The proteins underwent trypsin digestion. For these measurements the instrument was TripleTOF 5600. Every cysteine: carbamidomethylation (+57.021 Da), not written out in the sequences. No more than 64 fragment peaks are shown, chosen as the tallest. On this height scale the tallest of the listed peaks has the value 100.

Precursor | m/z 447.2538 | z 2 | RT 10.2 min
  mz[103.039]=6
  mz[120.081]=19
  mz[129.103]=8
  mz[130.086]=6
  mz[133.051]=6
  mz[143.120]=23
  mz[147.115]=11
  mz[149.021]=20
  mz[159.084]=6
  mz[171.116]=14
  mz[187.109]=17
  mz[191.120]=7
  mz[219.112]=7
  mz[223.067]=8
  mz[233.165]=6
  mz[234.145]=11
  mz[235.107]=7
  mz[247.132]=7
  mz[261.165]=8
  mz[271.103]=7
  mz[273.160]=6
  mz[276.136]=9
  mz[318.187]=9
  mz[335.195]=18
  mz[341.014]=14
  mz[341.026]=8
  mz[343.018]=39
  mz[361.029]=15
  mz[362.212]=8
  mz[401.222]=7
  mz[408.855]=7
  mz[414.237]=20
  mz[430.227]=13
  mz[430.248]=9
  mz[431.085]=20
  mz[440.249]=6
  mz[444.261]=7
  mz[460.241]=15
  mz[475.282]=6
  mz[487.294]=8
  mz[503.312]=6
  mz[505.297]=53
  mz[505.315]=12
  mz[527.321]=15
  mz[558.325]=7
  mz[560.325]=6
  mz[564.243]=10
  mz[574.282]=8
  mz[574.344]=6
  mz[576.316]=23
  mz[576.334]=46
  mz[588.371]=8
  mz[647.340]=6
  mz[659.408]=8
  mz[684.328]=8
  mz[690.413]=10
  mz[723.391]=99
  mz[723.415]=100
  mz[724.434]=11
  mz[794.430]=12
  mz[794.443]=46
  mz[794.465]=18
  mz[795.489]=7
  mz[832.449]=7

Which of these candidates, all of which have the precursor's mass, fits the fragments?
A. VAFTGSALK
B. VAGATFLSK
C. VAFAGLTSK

C; VAFAGLTSK. Matched ions (b and y): 8 for A, 6 for B and 10 for C.

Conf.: strong, 90%
Fragment assignments:
- y7, 723.415
- y5, 505.297
- y8, 794.443
- y6, 576.334
- a2, 143.120
- immonium F, 120.081
- y3, 335.195
- b2, 171.116
- y1, 147.115
- y2, 234.145
- FAG internal, 276.136
- b3, 318.187
- y1-H2O, 129.103
- y5-H2O, 487.294
- y7^2+, 362.212
- y6-H2O, 558.325
- y1-NH3, 130.086